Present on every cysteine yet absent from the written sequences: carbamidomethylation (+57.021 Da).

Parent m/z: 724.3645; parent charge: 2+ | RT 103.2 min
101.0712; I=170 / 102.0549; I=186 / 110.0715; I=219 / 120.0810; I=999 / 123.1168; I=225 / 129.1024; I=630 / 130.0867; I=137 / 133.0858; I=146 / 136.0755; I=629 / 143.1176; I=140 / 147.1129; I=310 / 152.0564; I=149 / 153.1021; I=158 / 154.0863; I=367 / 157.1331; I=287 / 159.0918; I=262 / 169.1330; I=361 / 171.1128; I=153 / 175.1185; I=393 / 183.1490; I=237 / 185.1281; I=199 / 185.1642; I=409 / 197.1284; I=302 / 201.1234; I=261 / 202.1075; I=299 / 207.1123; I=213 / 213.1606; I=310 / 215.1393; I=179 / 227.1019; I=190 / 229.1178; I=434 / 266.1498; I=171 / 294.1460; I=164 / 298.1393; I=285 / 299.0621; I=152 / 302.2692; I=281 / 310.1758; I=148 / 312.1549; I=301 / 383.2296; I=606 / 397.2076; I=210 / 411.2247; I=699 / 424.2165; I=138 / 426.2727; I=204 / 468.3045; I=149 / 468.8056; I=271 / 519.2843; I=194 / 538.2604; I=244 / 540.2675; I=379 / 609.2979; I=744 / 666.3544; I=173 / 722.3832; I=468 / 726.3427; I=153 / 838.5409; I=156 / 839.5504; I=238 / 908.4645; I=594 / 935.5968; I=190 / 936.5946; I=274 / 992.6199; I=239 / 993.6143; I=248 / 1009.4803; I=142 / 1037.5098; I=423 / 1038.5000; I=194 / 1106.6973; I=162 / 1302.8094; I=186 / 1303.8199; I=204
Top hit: (-17.03)-QSLVEWIANNYK (99%)
Chemical formula: C67H98N16O20 | Theoretical neutral mass: 1446.7143 Da | Mass error: +0.1 ppm | Share of listed intensity explained: 40% | Backbone bonds with an ion: 9 of 11 | Protein match: Eukaryotic peptide chain release factor subunit 1 (eRF1, D7FIB3) | Position in protein: 376-387 | Protein's organism: Ectocarpus siliculosus | Residues the ladder does not order: Q1-L3
Peak identities:
101.0712; I=170 (imm Q) / 102.0549; I=186 (imm E) / 110.0715; I=219 (none) / 120.0810; I=999 (none) / 123.1168; I=225 (none) / 129.1024; I=630 (y1-H2O) / 130.0867; I=137 (y1-NH3) / 133.0858; I=146 (none) / 136.0755; I=629 (imm Y) / 143.1176; I=140 (none) / 147.1129; I=310 (y1) / 152.0564; I=149 (none) / 153.1021; I=158 (none) / 154.0863; I=367 (none) / 157.1331; I=287 (none) / 159.0918; I=262 (imm W) / 169.1330; I=361 (none) / 171.1128; I=153 (none) / 175.1185; I=393 (none) / 183.1490; I=237 (none) / 185.1281; I=199 (none) / 185.1642; I=409 (none) / 197.1284; I=302 (none) / 201.1234; I=261 (none) / 202.1075; I=299 (none) / 207.1123; I=213 (none) / 213.1606; I=310 (none) / 215.1393; I=179 (none) / 227.1019; I=190 (none) / 229.1178; I=434 (none) / 266.1498; I=171 (none) / 294.1460; I=164 (b3-H2O) / 298.1393; I=285 (none) / 299.0621; I=152 (none) / 302.2692; I=281 (none) / 310.1758; I=148 (y2) / 312.1549; I=301 (b3) / 383.2296; I=606 (a4) / 397.2076; I=210 (none) / 411.2247; I=699 (b4) / 424.2165; I=138 (y3) / 426.2727; I=204 (none) / 468.3045; I=149 (none) / 468.8056; I=271 (none) / 519.2843; I=194 (none) / 538.2604; I=244 (y4) / 540.2675; I=379 (b5) / 609.2979; I=744 (y5) / 666.3544; I=173 (none) / 722.3832; I=468 (y6) / 726.3427; I=153 (b6) / 838.5409; I=156 (none) / 839.5504; I=238 (none) / 908.4645; I=594 (y7) / 935.5968; I=190 (none) / 936.5946; I=274 (none) / 992.6199; I=239 (none) / 993.6143; I=248 (none) / 1009.4803; I=142 (none) / 1037.5098; I=423 (y8) / 1038.5000; I=194 (none) / 1106.6973; I=162 (none) / 1302.8094; I=186 (none) / 1303.8199; I=204 (none)

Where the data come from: The biological source of the sample is Ectocarpus siliculosus. The sample: strain: Ec32; material: histones from isolated nuclei; extract: acid-extracted histones, SDS-PAGE gel band, protease digest. For digestion, trypsin was used. MS/MS on Q Exactive HF-X, fragmentation by HCD.